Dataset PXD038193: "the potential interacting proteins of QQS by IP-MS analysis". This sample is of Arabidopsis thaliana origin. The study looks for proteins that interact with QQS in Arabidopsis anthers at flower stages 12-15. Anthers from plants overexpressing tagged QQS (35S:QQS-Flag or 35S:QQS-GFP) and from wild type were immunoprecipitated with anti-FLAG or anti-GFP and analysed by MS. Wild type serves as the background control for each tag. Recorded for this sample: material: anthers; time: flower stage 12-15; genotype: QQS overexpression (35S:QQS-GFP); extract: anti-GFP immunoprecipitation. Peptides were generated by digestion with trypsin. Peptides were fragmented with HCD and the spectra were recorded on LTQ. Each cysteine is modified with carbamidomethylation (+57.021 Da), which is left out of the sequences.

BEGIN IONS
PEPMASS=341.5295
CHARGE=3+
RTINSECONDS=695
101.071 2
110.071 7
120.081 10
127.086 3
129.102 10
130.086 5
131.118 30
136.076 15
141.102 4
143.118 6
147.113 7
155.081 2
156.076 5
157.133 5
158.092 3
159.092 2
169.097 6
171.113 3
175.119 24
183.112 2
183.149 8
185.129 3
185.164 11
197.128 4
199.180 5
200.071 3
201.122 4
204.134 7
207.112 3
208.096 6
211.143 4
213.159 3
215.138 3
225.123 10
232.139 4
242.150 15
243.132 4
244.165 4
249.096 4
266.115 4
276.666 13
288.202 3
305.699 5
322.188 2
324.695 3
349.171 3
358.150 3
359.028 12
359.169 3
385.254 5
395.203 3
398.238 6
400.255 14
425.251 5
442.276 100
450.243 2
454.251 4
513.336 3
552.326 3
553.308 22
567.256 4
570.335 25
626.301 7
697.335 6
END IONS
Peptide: VILAGDAAHR (confidence 0.90)
PTMs: none; Chemical formula: C44H75N15O13; Calculated mass: 1021.5669 Da; Order not shown by the fragments: V1-I2, G5-D6, A7-H9
Assignments:
  110.071 H immonium
  158.092 y1-NH3
  175.119 y1
  185.164 a2
  213.159 b2
  349.171 y7 2+
  454.251 y4
  626.301 y6
  697.335 y7